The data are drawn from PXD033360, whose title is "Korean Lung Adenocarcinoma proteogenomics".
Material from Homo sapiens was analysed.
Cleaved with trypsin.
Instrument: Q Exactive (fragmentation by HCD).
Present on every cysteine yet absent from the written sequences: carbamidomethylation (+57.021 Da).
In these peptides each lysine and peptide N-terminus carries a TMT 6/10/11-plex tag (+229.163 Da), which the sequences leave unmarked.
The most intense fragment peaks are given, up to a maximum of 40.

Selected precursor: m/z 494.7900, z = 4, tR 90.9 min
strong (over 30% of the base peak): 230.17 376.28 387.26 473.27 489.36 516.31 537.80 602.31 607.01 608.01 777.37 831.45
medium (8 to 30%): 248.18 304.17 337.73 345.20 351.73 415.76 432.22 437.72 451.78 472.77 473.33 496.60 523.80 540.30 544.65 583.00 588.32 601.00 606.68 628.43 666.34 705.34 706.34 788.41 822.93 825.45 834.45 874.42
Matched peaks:
m/z 376.28: y1
m/z 489.36: y2
m/z 387.26: y4++
m/z 451.78: y5++
m/z 516.31: y6++
m/z 544.65: y9+++
m/z 345.20: b1
m/z 351.73: b2++
m/z 415.76: b3++
m/z 473.27: b4++
m/z 537.80: b5++
m/z 602.31: b6++
m/z 666.34: b7++
m/z 496.60: b8+++
m/z 628.43: y3-NH3
m/z 230.17: whole tag
Rank 1: DKQDEEQRLK
Reliability: confident
Lower-ranked matches: none in contention
PTMs: only the fixed ones | Calculated monoisotopic mass: 1975.1307 Da | Share of listed intensity explained: 55% | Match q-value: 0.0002 | From protein: Calreticulin (CALR, P27797) | Location: 359-368 | Organism: Homo sapiens | Observed mass: 1975.131 Da | Order taken from the database: none